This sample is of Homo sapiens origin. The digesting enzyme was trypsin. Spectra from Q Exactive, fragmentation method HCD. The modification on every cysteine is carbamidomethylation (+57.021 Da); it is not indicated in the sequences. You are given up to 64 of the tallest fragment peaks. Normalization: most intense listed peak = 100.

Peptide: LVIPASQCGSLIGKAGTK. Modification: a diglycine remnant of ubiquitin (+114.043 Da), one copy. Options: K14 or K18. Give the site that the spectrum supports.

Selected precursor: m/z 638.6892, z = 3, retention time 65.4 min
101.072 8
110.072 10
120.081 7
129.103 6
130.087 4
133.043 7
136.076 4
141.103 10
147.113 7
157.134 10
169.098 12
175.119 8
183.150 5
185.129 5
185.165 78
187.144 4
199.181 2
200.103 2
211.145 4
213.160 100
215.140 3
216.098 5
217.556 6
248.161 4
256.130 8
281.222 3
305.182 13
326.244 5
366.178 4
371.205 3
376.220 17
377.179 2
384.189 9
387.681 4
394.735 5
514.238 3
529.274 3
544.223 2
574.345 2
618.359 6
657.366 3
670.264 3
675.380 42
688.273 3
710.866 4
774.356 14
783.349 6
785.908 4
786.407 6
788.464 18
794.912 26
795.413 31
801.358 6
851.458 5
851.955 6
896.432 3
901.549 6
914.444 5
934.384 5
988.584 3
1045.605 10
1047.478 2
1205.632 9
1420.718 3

Checked against y1 at 147.113, y3 at 305.182 and y4 at 376.220: K14 fits, no fit for K18. The peptide is LVIPASQCGSLIGK[+114.0429]AGTK; the site is K14.

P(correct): 0.99
What each peak is:
b2	213.160
a2	185.165
y6	675.380
y15++ isotope	795.413
y15++	794.912
y7	788.464
y4	376.220
y3	305.182
internal PA	169.098
y10	1045.605
internal PA-CO	141.103
internal PASQ	384.189
y11	1205.632
immonium Q	101.072
internal PAS	256.130
immonium C(cam)	133.043
y1	147.113
y1-H2O	129.103
y15-H2O++ isotope	786.407
y8	901.549
y16++ isotope	851.955
y5	618.359
b3	326.244
internal SQ	216.098
y7++	394.735
internal IP-CO	183.150
y16++	851.458
internal IP	211.145
y2	248.161
y13++	710.866
y15-H2O++	785.908
y1-NH3	130.087
y13	1420.718
internal GK[+114.0429]A	371.205
y9	988.584
y6-H2O	657.366
internal PASQC	544.223